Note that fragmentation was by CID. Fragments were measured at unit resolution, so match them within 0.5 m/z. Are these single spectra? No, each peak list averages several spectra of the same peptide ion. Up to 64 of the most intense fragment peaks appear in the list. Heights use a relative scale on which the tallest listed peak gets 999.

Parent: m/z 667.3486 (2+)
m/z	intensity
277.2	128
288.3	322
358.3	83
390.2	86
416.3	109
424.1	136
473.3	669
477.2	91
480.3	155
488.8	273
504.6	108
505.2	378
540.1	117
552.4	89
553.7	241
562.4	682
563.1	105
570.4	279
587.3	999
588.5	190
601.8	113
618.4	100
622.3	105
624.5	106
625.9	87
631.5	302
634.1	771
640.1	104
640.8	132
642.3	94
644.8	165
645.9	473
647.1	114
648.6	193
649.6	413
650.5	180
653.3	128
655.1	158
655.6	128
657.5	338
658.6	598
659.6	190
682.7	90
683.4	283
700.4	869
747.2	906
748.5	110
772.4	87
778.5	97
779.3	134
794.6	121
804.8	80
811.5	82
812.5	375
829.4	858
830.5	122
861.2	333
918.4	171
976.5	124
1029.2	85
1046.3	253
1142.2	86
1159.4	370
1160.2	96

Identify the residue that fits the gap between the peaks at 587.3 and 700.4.
Here the gap is 113.1, a match for leucine or isoleucine (L/I) with its residue mass of 113.1.

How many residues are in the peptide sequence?
11 amino acid residues.

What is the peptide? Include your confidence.
Q[-17.0265]VFFELNGQLR
How sure: high, 99%

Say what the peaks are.
y2 288.3; y3 416.3; y4 473.3; y5 587.3; y6 700.4; y7 829.4; y8 976.5; y8^2+ 488.8; y9^2+ 562.4; b3 358.3; b4 505.2; b5 634.1; b6 747.2; b7 861.2; b8 918.4; b9 1046.3; b10 1159.4; a4 477.2; precursor-18^2+ 658.6; y7 M+1 830.5

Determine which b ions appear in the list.
b3, b4, b5, b6, b7, b8, b9 and b10.

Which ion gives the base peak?
The peak at m/z 587.3 is assigned to y5, which represents the last 5 residues (NGQLR), charge 1+.

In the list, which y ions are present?
y2, y3, y4, y5, y6, y7, y8 and y9.

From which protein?
Pyruvate carboxylase, mitochondrial (Pc, P52873), residues 1075 to 1085.